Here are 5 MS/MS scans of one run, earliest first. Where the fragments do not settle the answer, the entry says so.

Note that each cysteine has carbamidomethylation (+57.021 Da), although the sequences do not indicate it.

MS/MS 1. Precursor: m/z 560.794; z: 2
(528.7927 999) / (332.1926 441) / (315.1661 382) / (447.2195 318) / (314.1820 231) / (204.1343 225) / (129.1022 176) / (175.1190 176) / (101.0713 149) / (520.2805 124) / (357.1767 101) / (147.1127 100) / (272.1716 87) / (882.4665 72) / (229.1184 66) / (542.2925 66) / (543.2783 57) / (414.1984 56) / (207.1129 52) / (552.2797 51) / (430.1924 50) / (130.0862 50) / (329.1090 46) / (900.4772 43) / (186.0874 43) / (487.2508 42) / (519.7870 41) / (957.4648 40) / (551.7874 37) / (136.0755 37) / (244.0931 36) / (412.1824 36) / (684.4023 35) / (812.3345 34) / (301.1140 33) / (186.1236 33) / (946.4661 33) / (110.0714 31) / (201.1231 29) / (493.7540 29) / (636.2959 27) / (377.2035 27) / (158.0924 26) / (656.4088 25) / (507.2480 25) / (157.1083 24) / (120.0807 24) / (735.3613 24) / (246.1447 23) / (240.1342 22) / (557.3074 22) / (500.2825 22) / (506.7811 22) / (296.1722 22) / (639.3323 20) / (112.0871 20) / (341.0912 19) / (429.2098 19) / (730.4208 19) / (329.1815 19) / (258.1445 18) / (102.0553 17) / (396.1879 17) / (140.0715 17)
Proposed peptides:
1) RTIEALM[Oxidation]DR, probability 0.60
Assignments:
(528.7927 999) <parent-CH4SO++> / (332.1926 441) <?> / (315.1661 382) <?> / (447.2195 318) <?> / (314.1820 231) <?> / (204.1343 225) <?> / (129.1022 176) <?> / (175.1190 176) <y1> / (101.0713 149) <?> / (520.2805 124) <?> / (357.1767 101) <?> / (147.1127 100) <?> / (272.1716 87) <?> / (882.4665 72) <b8-CH4SO> / (229.1184 66) <?> / (542.2925 66) <?> / (543.2783 57) <?> / (414.1984 56) <?> / (207.1129 52) <?> / (552.2797 51) <parent-NH3++> / (430.1924 50) <?> / (130.0862 50) <?> / (329.1090 46) <?> / (900.4772 43) <y8-CH4SO> / (186.0874 43) <?> / (487.2508 42) <?> / (519.7870 41) <?> / (957.4648 40) <?> / (551.7874 37) <parent-H2O++> / (136.0755 37) <?> / (244.0931 36) <?> / (412.1824 36) <?> / (684.4023 35) <b6> / (812.3345 34) <?> / (301.1140 33) <?> / (186.1236 33) <?> / (946.4661 33) <b8> / (110.0714 31) <?> / (201.1231 29) <?> / (493.7540 29) <?> / (636.2959 27) <?> / (377.2035 27) <?> / (158.0924 26) <y1-NH3> / (656.4088 25) <a6> / (507.2480 25) <?> / (157.1083 24) <y1-H2O> / (120.0807 24) <?> / (735.3613 24) <?> / (246.1447 23) <?> / (240.1342 22) <?> / (557.3074 22) <y5-CH4SO> / (500.2825 22) <b4> / (506.7811 22) <?> / (296.1722 22) <?> / (639.3323 20) <?> / (112.0871 20) <R-NH3 immonium> / (341.0912 19) <?> / (429.2098 19) <?> / (730.4208 19) <?> / (329.1815 19) <?> / (258.1445 18) <?> / (102.0553 17) <E immonium> / (396.1879 17) <?> / (140.0715 17) <?>

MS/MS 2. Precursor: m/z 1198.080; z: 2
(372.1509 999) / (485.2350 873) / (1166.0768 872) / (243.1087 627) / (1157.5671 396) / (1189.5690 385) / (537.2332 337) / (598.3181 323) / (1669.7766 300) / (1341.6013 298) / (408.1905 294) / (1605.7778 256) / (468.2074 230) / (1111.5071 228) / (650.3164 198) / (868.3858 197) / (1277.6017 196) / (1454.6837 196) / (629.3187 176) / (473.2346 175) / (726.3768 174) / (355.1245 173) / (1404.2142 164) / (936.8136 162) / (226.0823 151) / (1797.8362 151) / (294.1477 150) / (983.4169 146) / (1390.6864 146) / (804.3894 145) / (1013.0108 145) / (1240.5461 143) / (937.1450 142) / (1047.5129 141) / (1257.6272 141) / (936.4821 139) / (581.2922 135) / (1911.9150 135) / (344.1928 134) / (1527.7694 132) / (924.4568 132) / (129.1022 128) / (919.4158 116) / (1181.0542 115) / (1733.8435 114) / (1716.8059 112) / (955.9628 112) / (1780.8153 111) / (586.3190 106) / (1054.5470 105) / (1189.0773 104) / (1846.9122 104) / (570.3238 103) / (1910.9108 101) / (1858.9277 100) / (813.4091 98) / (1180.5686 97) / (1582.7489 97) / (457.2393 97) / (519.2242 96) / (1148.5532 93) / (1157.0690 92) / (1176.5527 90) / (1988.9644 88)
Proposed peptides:
1) NQELLQSQLTEKDSMIENM[Oxidation]K, probability 0.99
Elemental formula: C98H167N27O38S2
Assignments:
(372.1509 999) <b3> / (485.2350 873) <b4> / (1166.0768 872) <parent-CH4SO++> / (243.1087 627) <b2> / (1157.5671 396) <?> / (1189.5690 385) <parent-NH3++> / (537.2332 337) <y4> / (598.3181 323) <b5> / (1669.7766 300) <y14> / (1341.6013 298) <y11> / (408.1905 294) <y3> / (1605.7778 256) <y14-CH4SO> / (468.2074 230) <b4-NH3> / (1111.5071 228) <y9> / (650.3164 198) <y5> / (868.3858 197) <y7> / (1277.6017 196) <y11-CH4SO> / (1454.6837 196) <y12> / (629.3187 176) <?> / (473.2346 175) <y4-CH4SO> / (726.3768 174) <b6> / (355.1245 173) <b3-NH3> / (1404.2142 164) <?> / (936.8136 162) <?> / (226.0823 151) <b2-NH3> / (1797.8362 151) <y15> / (294.1477 150) <y2> / (983.4169 146) <y8> / (1390.6864 146) <y12-CH4SO> / (804.3894 145) <y7-CH4SO> / (1013.0108 145) <?> / (1240.5461 143) <y10> / (937.1450 142) <?> / (1047.5129 141) <y9-CH4SO> / (1257.6272 141) <?> / (936.4821 139) <?> / (581.2922 135) <b5-NH3> / (1911.9150 135) <y16 isotope> / (344.1928 134) <y3-CH4SO> / (1527.7694 132) <b13> / (924.4568 132) <?> / (129.1022 128) <y1-H2O> / (919.4158 116) <y8-CH4SO> / (1181.0542 115) <?> / (1733.8435 114) <y15-CH4SO> / (1716.8059 112) <?> / (955.9628 112) <y16++> / (1780.8153 111) <y15-NH3> / (586.3190 106) <y5-CH4SO> / (1054.5470 105) <b9> / (1189.0773 104) <parent-H2O++> / (1846.9122 104) <y16-CH4SO> / (570.3238 103) <a5> / (1910.9108 101) <y16> / (1858.9277 100) <b16> / (813.4091 98) <b7> / (1180.5686 97) <?> / (1582.7489 97) <y13> / (457.2393 97) <a4> / (519.2242 96) <y4-H2O> / (1148.5532 93) <?> / (1157.0690 92) <?> / (1176.5527 90) <y10-CH4SO> / (1988.9644 88) <?>

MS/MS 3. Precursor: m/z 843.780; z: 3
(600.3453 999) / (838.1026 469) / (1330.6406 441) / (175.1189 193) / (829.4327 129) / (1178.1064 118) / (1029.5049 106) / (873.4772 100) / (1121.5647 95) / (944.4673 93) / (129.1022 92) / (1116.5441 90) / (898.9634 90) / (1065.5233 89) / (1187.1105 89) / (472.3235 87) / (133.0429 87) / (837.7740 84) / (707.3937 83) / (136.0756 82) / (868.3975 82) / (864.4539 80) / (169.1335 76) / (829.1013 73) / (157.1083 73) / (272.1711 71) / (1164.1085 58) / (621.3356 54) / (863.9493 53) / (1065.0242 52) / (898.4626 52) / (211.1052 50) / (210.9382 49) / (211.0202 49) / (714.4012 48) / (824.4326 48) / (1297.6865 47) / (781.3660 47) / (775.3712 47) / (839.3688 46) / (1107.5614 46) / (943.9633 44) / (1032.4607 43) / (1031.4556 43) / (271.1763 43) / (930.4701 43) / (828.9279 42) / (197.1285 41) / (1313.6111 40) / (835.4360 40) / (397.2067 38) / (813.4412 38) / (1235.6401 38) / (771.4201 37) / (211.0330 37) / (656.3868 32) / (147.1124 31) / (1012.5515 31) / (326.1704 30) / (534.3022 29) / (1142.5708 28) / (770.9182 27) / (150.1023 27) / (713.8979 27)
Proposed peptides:
1) RQIQSLTCEVDGLRGTNEALLR, probability 0.90
Elemental formula: C104H181N35O36S
Assignments:
(600.3453 999) <y11++> / (838.1026 469) <parent-NH3+++> / (1330.6406 441) <b11> / (175.1189 193) <y1> / (829.4327 129) <?> / (1178.1064 118) <b21++> / (1029.5049 106) <b18++> / (873.4772 100) <y8> / (1121.5647 95) <b20++> / (944.4673 93) <?> / (129.1022 92) <?> / (1116.5441 90) <b9> / (898.9634 90) <b16-H2O++> / (1065.5233 89) <b19++ isotope> / (1187.1105 89) <y21++> / (472.3235 87) <y4> / (133.0429 87) <C(cam) immonium> / (837.7740 84) <parent-H2O+++> / (707.3937 83) <y13++> / (136.0756 82) <?> / (868.3975 82) <?> / (864.4539 80) <?> / (169.1335 76) <?> / (829.1013 73) <?> / (157.1083 73) <y1-H2O> / (272.1711 71) <?> / (1164.1085 58) <?> / (621.3356 54) <?> / (863.9493 53) <?> / (1065.0242 52) <b19++> / (898.4626 52) <?> / (211.1052 50) <?> / (210.9382 49) <?> / (211.0202 49) <?> / (714.4012 48) <?> / (824.4326 48) <?> / (1297.6865 47) <y12-NH3> / (781.3660 47) <?> / (775.3712 47) <?> / (839.3688 46) <?> / (1107.5614 46) <?> / (943.9633 44) <?> / (1032.4607 43) <?> / (1031.4556 43) <?> / (271.1763 43) <y2-NH3> / (930.4701 43) <?> / (828.9279 42) <b14++> / (197.1285 41) <?> / (1313.6111 40) <b11-NH3> / (835.4360 40) <?> / (397.2067 38) <?> / (813.4412 38) <?> / (1235.6401 38) <?> / (771.4201 37) <?> / (211.0330 37) <?> / (656.3868 32) <?> / (147.1124 31) <?> / (1012.5515 31) <y9-NH3> / (326.1704 30) <?> / (534.3022 29) <?> / (1142.5708 28) <?> / (770.9182 27) <?> / (150.1023 27) <?> / (713.8979 27) <?>

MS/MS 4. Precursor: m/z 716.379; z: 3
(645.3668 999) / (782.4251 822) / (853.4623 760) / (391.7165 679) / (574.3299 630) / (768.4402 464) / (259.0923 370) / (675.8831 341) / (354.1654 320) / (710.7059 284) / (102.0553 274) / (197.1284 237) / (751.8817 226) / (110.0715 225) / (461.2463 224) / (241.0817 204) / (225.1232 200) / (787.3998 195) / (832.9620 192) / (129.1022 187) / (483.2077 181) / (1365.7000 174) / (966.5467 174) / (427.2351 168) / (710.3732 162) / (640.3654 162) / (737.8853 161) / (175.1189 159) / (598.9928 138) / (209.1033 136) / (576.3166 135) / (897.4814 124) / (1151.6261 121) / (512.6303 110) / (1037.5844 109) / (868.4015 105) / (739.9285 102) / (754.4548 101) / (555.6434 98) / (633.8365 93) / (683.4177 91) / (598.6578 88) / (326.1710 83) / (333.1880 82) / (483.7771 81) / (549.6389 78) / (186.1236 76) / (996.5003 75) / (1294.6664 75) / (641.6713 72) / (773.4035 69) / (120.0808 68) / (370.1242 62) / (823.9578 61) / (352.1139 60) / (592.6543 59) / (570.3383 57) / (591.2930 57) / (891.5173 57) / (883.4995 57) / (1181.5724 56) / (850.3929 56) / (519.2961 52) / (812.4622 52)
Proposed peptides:
1) [Gln->pyro-Glu]-QLEEEGKAKNALAHALQSAR, probability 0.99
Elemental formula: C91H151N29O31
Assignments:
(645.3668 999) <y6> / (782.4251 822) <y7> / (853.4623 760) <y8> / (391.7165 679) <y7++> / (574.3299 630) <y5> / (768.4402 464) <y15++> / (259.0923 370) <int(EE)> / (675.8831 341) <y13++> / (354.1654 320) <b3> / (710.7059 284) <parent-NH3+++> / (102.0553 274) <E immonium> / (197.1284 237) <a2> / (751.8817 226) <b14++> / (110.0715 225) <H immonium> / (461.2463 224) <y4> / (241.0817 204) <int(EE-H2O)> / (225.1232 200) <b2> / (787.3998 195) <b15++> / (832.9620 192) <y16++> / (129.1022 187) <?> / (483.2077 181) <b4> / (1365.7000 174) <b13> / (966.5467 174) <y9> / (427.2351 168) <y8++> / (710.3732 162) <parent-H2O+++> / (640.3654 162) <y12++> / (737.8853 161) <?> / (175.1189 159) <y1> / (598.9928 138) <y17+++ isotope> / (209.1033 136) <int(AH)> / (576.3166 135) <y11++> / (897.4814 124) <y17++> / (1151.6261 121) <y11> / (512.6303 110) <?> / (1037.5844 109) <y10> / (868.4015 105) <b8> / (739.9285 102) <y14++> / (754.4548 101) <?> / (555.6434 98) <?> / (633.8365 93) <?> / (683.4177 91) <?> / (598.6578 88) <y17+++> / (326.1710 83) <a3> / (333.1880 82) <y3> / (483.7771 81) <y9++> / (549.6389 78) <?> / (186.1236 76) <int(GK)> / (996.5003 75) <b9> / (1294.6664 75) <b12> / (641.6713 72) <y18+++> / (773.4035 69) <?> / (120.0808 68) <?> / (370.1242 62) <?> / (823.9578 61) <y16-H2O++> / (352.1139 60) <?> / (592.6543 59) <?> / (570.3383 57) <?> / (591.2930 57) <b11++> / (891.5173 57) <?> / (883.4995 57) <?> / (1181.5724 56) <b11> / (850.3929 56) <b8-H2O> / (519.2961 52) <y10++> / (812.4622 52) <?>

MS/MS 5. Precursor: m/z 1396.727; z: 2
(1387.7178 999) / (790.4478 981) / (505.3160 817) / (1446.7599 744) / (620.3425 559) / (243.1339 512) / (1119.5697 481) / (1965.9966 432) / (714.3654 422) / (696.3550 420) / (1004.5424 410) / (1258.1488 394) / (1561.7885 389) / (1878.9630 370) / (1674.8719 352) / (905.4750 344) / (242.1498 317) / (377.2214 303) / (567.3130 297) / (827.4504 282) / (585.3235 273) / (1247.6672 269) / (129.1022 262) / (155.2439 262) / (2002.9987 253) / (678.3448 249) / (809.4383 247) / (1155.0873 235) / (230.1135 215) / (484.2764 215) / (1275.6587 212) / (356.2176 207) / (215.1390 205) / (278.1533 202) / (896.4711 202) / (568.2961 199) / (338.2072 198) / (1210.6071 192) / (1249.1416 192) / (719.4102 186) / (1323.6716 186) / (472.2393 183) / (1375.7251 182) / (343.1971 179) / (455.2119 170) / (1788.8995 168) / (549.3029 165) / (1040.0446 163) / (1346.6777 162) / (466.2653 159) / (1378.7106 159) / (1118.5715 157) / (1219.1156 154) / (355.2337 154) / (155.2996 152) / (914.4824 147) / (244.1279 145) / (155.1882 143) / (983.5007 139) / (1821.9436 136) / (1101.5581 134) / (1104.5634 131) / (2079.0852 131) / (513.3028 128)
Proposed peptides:
1) ELLQTELSGFLDAQKDVDAVDKVMK, probability 0.99
Elemental formula: C122H202N30O42S
Assignments:
(1387.7178 999) <parent-H2O++> / (790.4478 981) <y7> / (505.3160 817) <y4> / (1446.7599 744) <y13> / (620.3425 559) <y5> / (243.1339 512) <b2> / (1119.5697 481) <y10> / (1965.9966 432) <y18> / (714.3654 422) <b6> / (696.3550 420) <b6-H2O> / (1004.5424 410) <y9> / (1258.1488 394) <b23++> / (1561.7885 389) <y14> / (1878.9630 370) <y17> / (1674.8719 352) <y15> / (905.4750 344) <y8> / (242.1498 317) <int(LQ)> / (377.2214 303) <y3> / (567.3130 297) <b5-H2O> / (827.4504 282) <b7> / (585.3235 273) <b5> / (1247.6672 269) <y11> / (129.1022 262) <y1-H2O> / (155.2439 262) <?> / (2002.9987 253) <b18> / (678.3448 249) <?> / (809.4383 247) <b7-H2O> / (1155.0873 235) <y21++> / (230.1135 215) <int(QT)> / (484.2764 215) <b4> / (1275.6587 212) <y23++> / (356.2176 207) <b3> / (215.1390 205) <a2> / (278.1533 202) <y2> / (896.4711 202) <b8-H2O> / (568.2961 199) <b5-NH3> / (338.2072 198) <b3-H2O> / (1210.6071 192) <y22-NH3++> / (1249.1416 192) <b23-H2O++> / (719.4102 186) <y6> / (1323.6716 186) <b24++> / (472.2393 183) <int(LQTE)> / (1375.7251 182) <y12> / (343.1971 179) <int(LQT)> / (455.2119 170) <?> / (1788.8995 168) <b16> / (549.3029 165) <?> / (1040.0446 163) <y19++> / (1346.6777 162) <b12> / (466.2653 159) <b4-H2O> / (1378.7106 159) <?> / (1118.5715 157) <b10> / (1219.1156 154) <y22++> / (355.2337 154) <int(LLQ)> / (155.2996 152) <?> / (914.4824 147) <b8> / (244.1279 145) <int(KD)> / (155.1882 143) <?> / (983.5007 139) <y18++> / (1821.9436 136) <y16> / (1101.5581 134) <?> / (1104.5634 131) <y20++> / (2079.0852 131) <y19> / (513.3028 128) <?>

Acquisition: Sample origin: Homo sapiens. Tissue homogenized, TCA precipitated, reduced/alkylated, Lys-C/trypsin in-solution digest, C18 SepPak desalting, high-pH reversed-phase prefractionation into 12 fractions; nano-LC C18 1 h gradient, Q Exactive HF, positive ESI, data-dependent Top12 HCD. Experimental condition: material: right atrium biopsy; clinical group: mitral valve regurgitation; fraction: 8. The sample was digested using trypsin. The spectra were recorded with HCD fragmentation.